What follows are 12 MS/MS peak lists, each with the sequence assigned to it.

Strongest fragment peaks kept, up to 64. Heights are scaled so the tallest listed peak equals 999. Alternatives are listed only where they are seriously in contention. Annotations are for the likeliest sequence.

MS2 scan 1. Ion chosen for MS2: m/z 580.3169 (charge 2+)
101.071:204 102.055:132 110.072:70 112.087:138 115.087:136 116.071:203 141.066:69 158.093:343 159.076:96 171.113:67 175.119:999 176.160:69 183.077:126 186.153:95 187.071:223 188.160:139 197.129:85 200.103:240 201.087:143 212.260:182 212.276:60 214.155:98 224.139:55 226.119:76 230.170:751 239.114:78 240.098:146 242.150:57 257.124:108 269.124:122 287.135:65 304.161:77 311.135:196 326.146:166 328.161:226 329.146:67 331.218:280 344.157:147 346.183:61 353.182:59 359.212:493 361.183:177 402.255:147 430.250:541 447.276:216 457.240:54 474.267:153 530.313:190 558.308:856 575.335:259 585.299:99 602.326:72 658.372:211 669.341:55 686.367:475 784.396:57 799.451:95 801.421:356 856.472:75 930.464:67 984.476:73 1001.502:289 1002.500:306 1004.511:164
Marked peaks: 175.119 = y1 +R, 304.161 = y2 +E, 361.183 = y3 +G, 474.267 = y4 +L, 602.326 = y5 +Q, 801.421 = y7 +AQ, 359.212 = b1 +[+229.1629]-E, 430.250 = b2 +A, 558.308 = b3 +Q, 686.367 = b4 +Q, 799.451 = b5 +L, 856.472 = b6 +G, 158.093 = y1-NH3, 287.135 = y2-NH3, 344.157 = y3-NH3, 457.240 = y4-NH3, 585.299 = y5-NH3, 784.396 = y7-NH3, 669.341 = b4-NH3, 331.218 = a1, 402.255 = a2, 530.313 = a3, 658.372 = a4, 159.076 = internal-GE-CO, 171.113 = internal-LG, 187.071 = internal-GE, 200.103 = internal-AQ, 214.155 = internal-QL-CO, 242.150 = internal-QL, 257.124 = internal-QQ, 328.161 = internal-AQQ, 101.071 = Imm-Q, 102.055 = Imm-E, 112.087 = Imm-R-NH3, 230.170 = whole tag
First choice: [+229.1629]-EAQQLGER
Match confidence: firm, 99%
Chemical formula: C45[13C]4H83N14[15N]O17
Explained intensity: 69%
Bonds covered: 7 of 7

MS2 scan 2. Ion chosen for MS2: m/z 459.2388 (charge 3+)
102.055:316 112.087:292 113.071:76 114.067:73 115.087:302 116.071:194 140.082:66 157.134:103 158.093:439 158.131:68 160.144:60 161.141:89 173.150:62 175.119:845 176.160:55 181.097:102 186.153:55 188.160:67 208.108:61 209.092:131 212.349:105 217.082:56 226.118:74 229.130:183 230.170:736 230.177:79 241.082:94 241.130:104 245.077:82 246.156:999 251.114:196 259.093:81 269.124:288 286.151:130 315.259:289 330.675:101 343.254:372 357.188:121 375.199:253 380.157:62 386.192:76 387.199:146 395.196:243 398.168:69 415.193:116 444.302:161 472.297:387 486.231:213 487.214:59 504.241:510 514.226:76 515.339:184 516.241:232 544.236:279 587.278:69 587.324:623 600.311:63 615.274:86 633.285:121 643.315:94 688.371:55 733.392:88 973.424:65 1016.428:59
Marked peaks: 175.119 = y1 +R, 246.156 = y2 +A, 375.199 = y3 +E, 504.241 = y4 +E, 330.675 = y5²⁺ +R, 395.196 = y6²⁺ +E, 343.254 = b1 +[+229.1629]-L, 472.297 = b2 +E, 587.324 = b3 +D, 158.093 = y1-NH3, 229.130 = y2-NH3, 357.188 = y3-H2O, 486.231 = y4-H2O, 487.214 = y4-NH3, 643.315 = y5-NH3, 386.192 = y6-H2O²⁺, 1016.428 = y8-NH3, 315.259 = a1, 444.302 = a2, 217.082 = internal-ED-CO, 241.082 = internal-EE-H2O, 245.077 = internal-ED, 259.093 = internal-EE, 286.151 = internal-ER, 415.193 = internal-ERE, 544.236 = internal-EREE, 102.055 = Imm-E, 112.087 = Imm-R-NH3, 230.170 = whole tag
First choice: [+229.1629]-LEDEREEAR
Match confidence: firm, 99%
Chemical formula: C53[13C]4H95N16[15N]O22
Explained intensity: 69%
Bonds covered: 8 of 8

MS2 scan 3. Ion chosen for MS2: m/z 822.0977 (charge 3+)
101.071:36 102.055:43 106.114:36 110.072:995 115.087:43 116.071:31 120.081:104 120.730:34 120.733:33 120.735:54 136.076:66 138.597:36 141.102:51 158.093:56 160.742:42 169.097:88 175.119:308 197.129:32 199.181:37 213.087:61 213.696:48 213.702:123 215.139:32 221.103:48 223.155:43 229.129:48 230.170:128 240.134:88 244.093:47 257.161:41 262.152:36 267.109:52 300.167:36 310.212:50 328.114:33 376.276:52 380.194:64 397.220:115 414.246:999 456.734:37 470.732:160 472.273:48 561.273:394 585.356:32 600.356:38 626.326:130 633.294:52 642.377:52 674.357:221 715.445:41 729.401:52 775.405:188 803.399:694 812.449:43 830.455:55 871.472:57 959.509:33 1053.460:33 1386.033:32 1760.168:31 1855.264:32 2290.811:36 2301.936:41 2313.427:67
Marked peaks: 175.119 = y1 +R, 414.246 = y4 +PAA, 626.326 = y6 +PD, 561.273 = b3 +[+229.1629]-SED, 674.357 = b4 +L, 803.399 = b5 +E, 470.732 = b6²⁺ +H, 158.093 = y1-NH3, 229.129 = y2-NH3, 300.167 = y3-NH3, 397.220 = y4-NH3, 959.509 = b15-H2O²⁺, 775.405 = a5, 141.102 = internal-PA-CO, 169.097 = internal-PA, 197.129 = internal-IT-H2O, 213.087 = internal-DP, 215.139 = internal-IT, 240.134 = internal-PAA, 267.109 = internal-EH, 328.114 = internal-DPD, 380.194 = internal-LEH, 102.055 = Imm-E, 110.072 = Imm-H, 230.170 = whole tag
First choice: [+229.1629]-SEDLEHLITLLETDPDPAAR
Match confidence: good, 90%
Chemical formula: C104[13C]4H175N26[15N]O38
Explained intensity: 74%
Bonds covered: 7 of 19

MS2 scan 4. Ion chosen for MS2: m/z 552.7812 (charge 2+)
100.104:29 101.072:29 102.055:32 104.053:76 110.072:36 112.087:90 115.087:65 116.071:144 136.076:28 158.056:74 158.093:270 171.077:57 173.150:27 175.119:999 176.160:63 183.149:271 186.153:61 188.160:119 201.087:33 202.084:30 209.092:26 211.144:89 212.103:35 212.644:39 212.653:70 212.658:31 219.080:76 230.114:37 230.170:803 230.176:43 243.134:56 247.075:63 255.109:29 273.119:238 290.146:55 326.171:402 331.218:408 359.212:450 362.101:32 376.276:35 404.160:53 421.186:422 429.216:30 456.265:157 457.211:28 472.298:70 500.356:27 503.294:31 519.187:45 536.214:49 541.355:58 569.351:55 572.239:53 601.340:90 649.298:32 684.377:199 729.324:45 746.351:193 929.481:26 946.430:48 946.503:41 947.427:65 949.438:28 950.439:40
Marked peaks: 175.119 = y1 +R, 290.146 = y2 +D, 421.186 = y3 +M, 536.214 = y4 +D, 649.298 = y5 +I, 746.351 = y6 +P, 359.212 = b1 +[+229.1629]-E, 456.265 = b2 +P, 569.351 = b3 +I, 684.377 = b4 +D, 158.093 = y1-NH3, 273.119 = y2-NH3, 404.160 = y3-NH3, 519.187 = y4-NH3, 729.324 = y6-NH3, 331.218 = a1, 541.355 = a3, 183.149 = internal-PI-CO, 211.144 = internal-PI, 219.080 = internal-DM-CO, 247.075 = internal-DM, 326.171 = internal-PID, 362.101 = internal-DMD, 457.211 = internal-PIDM, 572.239 = internal-PIDMD, 102.055 = Imm-E, 104.053 = Imm-M, 112.087 = Imm-R-NH3, 230.170 = whole tag
First choice: [+229.1629]-EPIDMDR
Match confidence: firm, 99%
Chemical formula: C43[13C]4H78N11[15N]O16S
Explained intensity: 77%
Bonds covered: 6 of 6

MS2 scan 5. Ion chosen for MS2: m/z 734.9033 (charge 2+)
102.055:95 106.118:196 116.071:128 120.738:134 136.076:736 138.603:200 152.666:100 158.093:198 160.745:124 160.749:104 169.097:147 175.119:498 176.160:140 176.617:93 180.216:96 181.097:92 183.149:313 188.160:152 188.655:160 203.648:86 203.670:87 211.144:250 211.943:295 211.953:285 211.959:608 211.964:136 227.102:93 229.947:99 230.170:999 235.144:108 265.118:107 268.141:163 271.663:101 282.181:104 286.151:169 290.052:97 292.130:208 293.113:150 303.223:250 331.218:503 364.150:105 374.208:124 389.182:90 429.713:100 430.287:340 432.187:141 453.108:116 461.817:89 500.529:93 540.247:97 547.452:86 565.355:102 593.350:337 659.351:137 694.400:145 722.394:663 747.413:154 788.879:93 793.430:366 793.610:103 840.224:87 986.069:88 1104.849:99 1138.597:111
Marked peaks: 175.119 = y1 +R, 747.413 = y6, 374.208 = y6²⁺, 1138.597 = y9 +VYE, 331.218 = b1 +[+229.1629]-T, 430.287 = b2 +V, 593.350 = b3 +Y, 722.394 = b4 +E, 793.430 = b5 +A, 158.093 = y1-NH3, 286.151 = y2-NH3, 659.351 = y5-NH3, 303.223 = a1, 565.355 = a3, 694.400 = a4, 282.181 = internal-APL, 364.150 = internal-YEA, 102.055 = Imm-E, 136.076 = Imm-Y, 230.170 = whole tag
First choice: [+229.1629]-TVYEAPLYQR
Match confidence: firm, 99%
Chemical formula: C65[13C]4H106N15[15N]O19
Explained intensity: 49%
Bonds covered: 6 of 9

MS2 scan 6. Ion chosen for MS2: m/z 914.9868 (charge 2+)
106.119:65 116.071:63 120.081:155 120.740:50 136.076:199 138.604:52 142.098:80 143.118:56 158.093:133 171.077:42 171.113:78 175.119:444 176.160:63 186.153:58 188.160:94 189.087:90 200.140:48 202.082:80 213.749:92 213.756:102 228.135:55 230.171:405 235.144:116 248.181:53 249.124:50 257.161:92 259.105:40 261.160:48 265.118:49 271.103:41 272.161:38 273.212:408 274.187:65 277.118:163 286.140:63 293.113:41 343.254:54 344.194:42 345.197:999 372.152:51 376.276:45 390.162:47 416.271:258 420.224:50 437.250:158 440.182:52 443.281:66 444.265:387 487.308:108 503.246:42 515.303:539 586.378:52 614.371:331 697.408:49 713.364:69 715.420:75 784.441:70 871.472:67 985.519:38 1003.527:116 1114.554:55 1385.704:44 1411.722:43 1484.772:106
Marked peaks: 175.119 = y1 +R, 274.187 = y2 +V, 437.250 = y3 +Y, 713.364 = y5 +FE, 1114.554 = y9, 1385.704 = y12 +AVT, 1484.772 = y13 +V, 345.197 = b1 +[+229.1629]-D, 444.265 = b2 +V, 515.303 = b3 +A, 614.371 = b4 +V, 715.420 = b5 +T, 1003.527 = b8 +SSN, 158.093 = y1-NH3, 257.161 = y2-NH3, 420.224 = y3-NH3, 697.408 = b5-H2O, 784.441 = b6-H2O, 871.472 = b7-H2O, 985.519 = b8-H2O, 416.271 = a2, 487.308 = a3, 586.378 = a4, 143.118 = internal-VA-CO, 171.077 = internal-TS-H2O, 171.113 = internal-VA, 189.087 = internal-TS, 200.140 = internal-NI-CO, 202.082 = internal-SN, 228.135 = internal-NI, 249.124 = internal-FE-CO, 261.160 = internal-IF, 265.118 = internal-EY-CO, 272.161 = internal-AVT, 277.118 = internal-FE, 293.113 = internal-EY, 390.162 = internal-TSSN, 440.182 = internal-FEY, 120.081 = Imm-F, 136.076 = Imm-Y, 230.171 = whole tag
First choice: [+229.1629]-DVAVTSSNIFEYVR
Match confidence: firm, 99%
Chemical formula: C79[13C]4H130N19[15N]O26
Explained intensity: 77%
Bonds covered: 10 of 13

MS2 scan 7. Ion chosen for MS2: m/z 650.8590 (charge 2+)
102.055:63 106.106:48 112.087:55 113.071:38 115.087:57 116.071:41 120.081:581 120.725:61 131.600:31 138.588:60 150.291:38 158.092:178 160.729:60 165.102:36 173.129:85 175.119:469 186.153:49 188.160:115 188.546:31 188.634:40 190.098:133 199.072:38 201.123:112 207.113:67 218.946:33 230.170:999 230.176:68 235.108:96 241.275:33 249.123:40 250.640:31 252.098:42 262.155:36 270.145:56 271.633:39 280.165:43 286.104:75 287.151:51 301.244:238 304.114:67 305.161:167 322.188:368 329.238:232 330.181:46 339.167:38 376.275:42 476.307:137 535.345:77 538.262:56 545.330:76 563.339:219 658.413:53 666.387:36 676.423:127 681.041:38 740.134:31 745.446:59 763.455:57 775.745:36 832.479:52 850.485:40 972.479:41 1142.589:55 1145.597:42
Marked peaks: 175.119 = y1 +R, 322.188 = y2 +F, 538.262 = y4 +SE, 972.479 = y8, 329.238 = b1 +[+229.1629]-V, 476.307 = b2 +F, 563.339 = b3 +S, 676.423 = b4 +L, 763.455 = b5 +S, 850.485 = b6 +S, 158.092 = y1-NH3, 305.161 = y2-NH3, 545.330 = b3-H2O, 658.413 = b4-H2O, 745.446 = b5-H2O, 832.479 = b6-H2O, 301.244 = a1, 535.345 = a3, 173.129 = internal-SL-CO, 201.123 = internal-SL, 207.113 = internal-FS-CO, 235.108 = internal-FS, 286.104 = internal-SSE-H2O, 304.114 = internal-SSE, 102.055 = Imm-E, 112.087 = Imm-R-NH3, 120.081 = Imm-F, 230.170 = whole tag
First choice: [+229.1629]-VFSLSSEFR
Match confidence: firm, 99%
Chemical formula: C57[13C]4H94N13[15N]O17
Explained intensity: 74%
Bonds covered: 8 of 8

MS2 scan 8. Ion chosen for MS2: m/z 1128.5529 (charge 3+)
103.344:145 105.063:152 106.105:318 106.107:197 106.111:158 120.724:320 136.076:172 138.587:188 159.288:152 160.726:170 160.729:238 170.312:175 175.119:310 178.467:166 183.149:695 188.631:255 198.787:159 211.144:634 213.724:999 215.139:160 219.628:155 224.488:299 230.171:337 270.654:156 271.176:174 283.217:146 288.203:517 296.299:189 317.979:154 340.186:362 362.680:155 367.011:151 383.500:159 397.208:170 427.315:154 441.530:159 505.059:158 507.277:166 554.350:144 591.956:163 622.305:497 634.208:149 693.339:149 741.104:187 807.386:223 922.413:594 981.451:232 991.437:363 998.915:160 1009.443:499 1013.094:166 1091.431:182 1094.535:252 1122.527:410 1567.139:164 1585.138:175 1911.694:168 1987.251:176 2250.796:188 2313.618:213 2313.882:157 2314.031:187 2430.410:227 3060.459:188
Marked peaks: 175.119 = y1 +R, 288.203 = y2 +L, 507.277 = b2 +[+229.1629]-NY, 622.305 = b3 +D, 693.339 = b4 +A, 807.386 = b6 +GG, 922.413 = b7 +D, 1009.443 = b8 +S, 1122.527 = b9 +L, 271.176 = y2-NH3, 991.437 = b8-H2O, 981.451 = a8, 1094.535 = a9, 340.186 = internal-PLE, 136.076 = Imm-Y, 230.171 = whole tag
First choice: [+229.1629]-NYDAGGDSLPLEIGSLSEDQYNQLSAELR
Match confidence: good, 90%
Chemical formula: C142[13C]4H228N37[15N]O54
Explained intensity: 33%
Bonds covered: 9 of 28

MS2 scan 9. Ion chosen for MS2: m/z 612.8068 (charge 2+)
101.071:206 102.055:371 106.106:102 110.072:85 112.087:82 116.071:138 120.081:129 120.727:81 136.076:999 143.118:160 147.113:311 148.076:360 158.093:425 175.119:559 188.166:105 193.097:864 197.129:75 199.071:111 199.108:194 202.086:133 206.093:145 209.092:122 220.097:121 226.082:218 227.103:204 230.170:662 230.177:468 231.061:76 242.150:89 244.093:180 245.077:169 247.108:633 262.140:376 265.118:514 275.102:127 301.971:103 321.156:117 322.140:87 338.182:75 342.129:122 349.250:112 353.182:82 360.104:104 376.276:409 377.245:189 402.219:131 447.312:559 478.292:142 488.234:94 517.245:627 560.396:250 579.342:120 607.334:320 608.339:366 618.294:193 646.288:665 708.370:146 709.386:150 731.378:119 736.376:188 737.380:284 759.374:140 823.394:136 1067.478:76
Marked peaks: 175.119 = y1 +R, 338.182 = y2 +Y, 708.370 = y5 +ELQ, 823.394 = y6 +D, 402.219 = b2 +[+229.1629]-GD, 517.245 = b3 +D, 646.288 = b4 +E, 759.374 = b5 +L, 158.093 = y1-NH3, 321.156 = y2-NH3, 618.294 = a4, 731.378 = a5, 360.104 = internal-DDE, 101.071 = Imm-Q, 102.055 = Imm-E, 112.087 = Imm-R-NH3, 136.076 = Imm-Y, 230.170 = whole tag
First choice: [+229.1629]-GDDELQYR
Match confidence: firm, 99%
Chemical formula: C49[13C]4H82N13[15N]O19
Explained intensity: 37%
Bonds covered: 6 of 7

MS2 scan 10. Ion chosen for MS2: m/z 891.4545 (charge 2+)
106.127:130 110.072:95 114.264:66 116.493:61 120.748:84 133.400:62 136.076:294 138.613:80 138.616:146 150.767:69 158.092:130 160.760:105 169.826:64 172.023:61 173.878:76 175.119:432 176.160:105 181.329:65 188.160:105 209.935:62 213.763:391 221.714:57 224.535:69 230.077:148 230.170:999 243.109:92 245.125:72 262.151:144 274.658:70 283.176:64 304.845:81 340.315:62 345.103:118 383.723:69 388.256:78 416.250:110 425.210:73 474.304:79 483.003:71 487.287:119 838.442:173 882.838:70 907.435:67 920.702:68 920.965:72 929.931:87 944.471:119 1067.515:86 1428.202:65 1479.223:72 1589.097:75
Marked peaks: 175.119 = y1 +R, 838.442 = y7, 1067.515 = y9 +ND, 416.250 = b1 +[+229.1629]-W, 487.287 = b2 +A, 944.471 = b6, 158.092 = y1-NH3, 388.256 = a1, 345.103 = internal-DND, 136.076 = Imm-Y, 230.170 = whole tag
First choice: [+229.1629]-WAIDNDVYSSNIR
Match confidence: good, 90%
Chemical formula: C76[13C]4H121N20[15N]O25
Explained intensity: 43%
Bonds covered: 5 of 12

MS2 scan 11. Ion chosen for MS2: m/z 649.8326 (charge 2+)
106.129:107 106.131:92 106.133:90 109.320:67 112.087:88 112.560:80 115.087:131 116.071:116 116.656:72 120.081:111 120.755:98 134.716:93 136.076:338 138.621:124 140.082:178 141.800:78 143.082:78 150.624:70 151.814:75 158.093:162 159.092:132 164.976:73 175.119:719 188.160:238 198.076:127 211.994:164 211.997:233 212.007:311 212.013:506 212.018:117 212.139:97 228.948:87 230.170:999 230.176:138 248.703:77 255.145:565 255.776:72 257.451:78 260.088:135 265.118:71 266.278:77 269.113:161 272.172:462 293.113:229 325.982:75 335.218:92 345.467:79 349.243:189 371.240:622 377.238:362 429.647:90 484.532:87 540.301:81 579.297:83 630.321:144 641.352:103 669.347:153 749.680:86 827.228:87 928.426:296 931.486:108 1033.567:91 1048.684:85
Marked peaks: 175.119 = y1 +R, 272.172 = y2 +P, 371.240 = y3 +V, 630.321 = y6 +SGD, 377.238 = b1 +[+229.1629]-F, 540.301 = b2 +Y, 669.347 = b3 +E, 928.426 = b6 +SGD, 158.093 = y1-NH3, 255.145 = y2-NH3, 349.243 = a1, 641.352 = a3, 260.088 = internal-SGD, 112.087 = Imm-R-NH3, 120.081 = Imm-F, 136.076 = Imm-Y, 230.170 = whole tag
First choice: [+229.1629]-FYESGDVPR
Match confidence: firm, 99%
Chemical formula: C56[13C]4H88N13[15N]O18
Explained intensity: 50%
Bonds covered: 6 of 8

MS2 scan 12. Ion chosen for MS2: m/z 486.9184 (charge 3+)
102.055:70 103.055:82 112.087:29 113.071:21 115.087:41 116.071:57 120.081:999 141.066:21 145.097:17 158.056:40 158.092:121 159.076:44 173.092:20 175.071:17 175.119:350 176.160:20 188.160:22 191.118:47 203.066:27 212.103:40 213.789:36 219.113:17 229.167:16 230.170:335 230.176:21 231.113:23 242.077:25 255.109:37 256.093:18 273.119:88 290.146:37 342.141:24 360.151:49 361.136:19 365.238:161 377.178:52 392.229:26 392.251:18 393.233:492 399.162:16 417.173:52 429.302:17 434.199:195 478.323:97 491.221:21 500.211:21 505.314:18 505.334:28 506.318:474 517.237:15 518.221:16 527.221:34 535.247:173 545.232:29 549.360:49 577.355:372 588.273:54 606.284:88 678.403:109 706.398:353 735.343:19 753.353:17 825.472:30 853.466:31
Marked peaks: 175.119 = y1 +R, 290.146 = y2 +D, 377.178 = y3 +S, 434.199 = y4 +G, 535.247 = y5 +T, 606.284 = y6 +A, 753.353 = y7 +F, 393.233 = b1 +[+229.1629]-Y, 506.318 = b2 +L, 577.355 = b3 +A, 706.398 = b4 +E, 853.466 = b5 +F, 158.092 = y1-NH3, 273.119 = y2-NH3, 360.151 = y3-NH3, 417.173 = y4-NH3, 517.237 = y5-H2O, 518.221 = y5-NH3, 588.273 = y6-H2O, 735.343 = y7-H2O, 365.238 = a1, 478.323 = a2, 549.360 = a3, 678.403 = a4, 825.472 = a5, 141.066 = internal-TG-H2O, 145.097 = internal-AT-CO, 159.076 = internal-TG, 173.092 = internal-AT, 175.071 = internal-SD-CO, 191.118 = internal-FA-CO, 203.066 = internal-SD, 219.113 = internal-FA, 361.136 = internal-TGSD, 102.055 = Imm-E, 112.087 = Imm-R-NH3, 120.081 = Imm-F, 230.170 = whole tag
First choice: [+229.1629]-YLAEFATGSDR
Match confidence: firm, 99%
Chemical formula: C62[13C]4H100N15[15N]O21
Explained intensity: 87%
Bonds covered: 10 of 10

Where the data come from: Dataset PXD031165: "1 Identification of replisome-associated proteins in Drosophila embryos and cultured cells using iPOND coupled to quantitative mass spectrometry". Sample from Drosophila melanogaster. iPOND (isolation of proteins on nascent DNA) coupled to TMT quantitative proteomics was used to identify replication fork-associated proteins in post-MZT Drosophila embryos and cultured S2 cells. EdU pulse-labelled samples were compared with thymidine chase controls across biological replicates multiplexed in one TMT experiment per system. Sample details: material: whole embryos; time: 3-5 h after egg laying (post-MZT); extract: iPOND streptavidin pull-down of EdU-labelled nascent chromatin; multiplexed conditions: EdU pulse and thymidine chase replicates. The digestion used trypsin. MS2 fragmentation method: HCD.